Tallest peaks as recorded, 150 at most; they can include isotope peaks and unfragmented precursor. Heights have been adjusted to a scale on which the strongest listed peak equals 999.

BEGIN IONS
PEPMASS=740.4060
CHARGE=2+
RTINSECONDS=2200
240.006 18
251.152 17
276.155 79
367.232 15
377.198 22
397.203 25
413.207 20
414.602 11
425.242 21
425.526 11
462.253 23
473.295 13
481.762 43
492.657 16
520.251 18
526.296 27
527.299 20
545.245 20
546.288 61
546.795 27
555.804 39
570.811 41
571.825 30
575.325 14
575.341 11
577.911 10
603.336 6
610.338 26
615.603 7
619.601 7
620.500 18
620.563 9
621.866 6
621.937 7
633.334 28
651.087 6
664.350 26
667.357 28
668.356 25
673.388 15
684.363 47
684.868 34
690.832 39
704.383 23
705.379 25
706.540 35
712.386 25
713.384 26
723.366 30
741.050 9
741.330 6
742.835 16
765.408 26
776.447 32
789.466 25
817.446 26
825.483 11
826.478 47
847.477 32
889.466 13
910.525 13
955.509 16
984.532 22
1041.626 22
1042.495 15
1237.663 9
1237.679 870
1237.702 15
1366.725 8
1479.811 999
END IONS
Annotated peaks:
* 276.16 = y2
* 413.21 = y3
* 526.30 = y4
* 776.45 = y6
* 847.48 = y7
* 984.53 = y8
* 570.81 = y10^2+
* 1237.68 = y11
* 1366.73 = y12
* 397.20 = b4
* 633.33 = b6
* 704.38 = b7
* 817.45 = b8
* 667.36 = b12^2+
* 610.34 = y11-18^2+
* 789.47 = a8
* 1479.81 = precursor
* 251.15 = int. IH
* 575.33 = int. PGVHAI
Peptide candidates: {"LEPGVHAIHIHEK": "99%"}
Measured neutral mass: 1478.797 Da
Peptide ends: one end was not made by the enzyme
Residues whose order the peaks leave open: none

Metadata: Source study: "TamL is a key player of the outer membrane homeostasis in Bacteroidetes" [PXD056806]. The origin of the sample is Flavobacterium johnsoniae. Conditions of this sample: medium: CYE medium. The protein sample was treated with trypsin for digestion. Run on timsTOF Pro.